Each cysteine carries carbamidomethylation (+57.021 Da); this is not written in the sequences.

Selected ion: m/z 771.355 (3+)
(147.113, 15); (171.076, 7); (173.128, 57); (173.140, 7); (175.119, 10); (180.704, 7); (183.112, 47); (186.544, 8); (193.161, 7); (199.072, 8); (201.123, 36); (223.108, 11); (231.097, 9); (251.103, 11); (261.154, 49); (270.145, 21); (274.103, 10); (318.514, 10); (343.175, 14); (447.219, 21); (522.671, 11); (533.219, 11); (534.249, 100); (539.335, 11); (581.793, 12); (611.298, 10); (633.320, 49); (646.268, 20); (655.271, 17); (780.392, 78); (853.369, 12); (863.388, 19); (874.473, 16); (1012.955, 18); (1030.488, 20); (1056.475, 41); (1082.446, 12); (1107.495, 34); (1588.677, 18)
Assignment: VTSPMAHEQATESYFVSGENK
ID confidence: 0.99
Formula: C99H150N26O36S
Calculated monoisotopic mass: 2311.0427 Da
Protein's organism: Bdellovibrio bacteriovorus
Assigned peaks:
534.249 y5
780.392 y7
173.128 a2
633.320 y6
261.154 y2
183.112 b2-H2O
1056.475 y19++
201.123 b2
447.219 y4
270.145 b3-H2O
1030.488 y9
863.388 y15++
1012.955 y18++
147.113 y1
223.108 int(SY-CO)
251.103 int(SY)
274.103 int(SGE)
231.097 int(TE)

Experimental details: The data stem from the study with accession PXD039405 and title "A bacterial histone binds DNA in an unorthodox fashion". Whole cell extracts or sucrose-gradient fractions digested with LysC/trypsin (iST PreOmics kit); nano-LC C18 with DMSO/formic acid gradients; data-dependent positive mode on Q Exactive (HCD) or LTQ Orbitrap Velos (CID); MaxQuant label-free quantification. The proteins were cleaved with trypsin. The spectra were recorded with HCD fragmentation.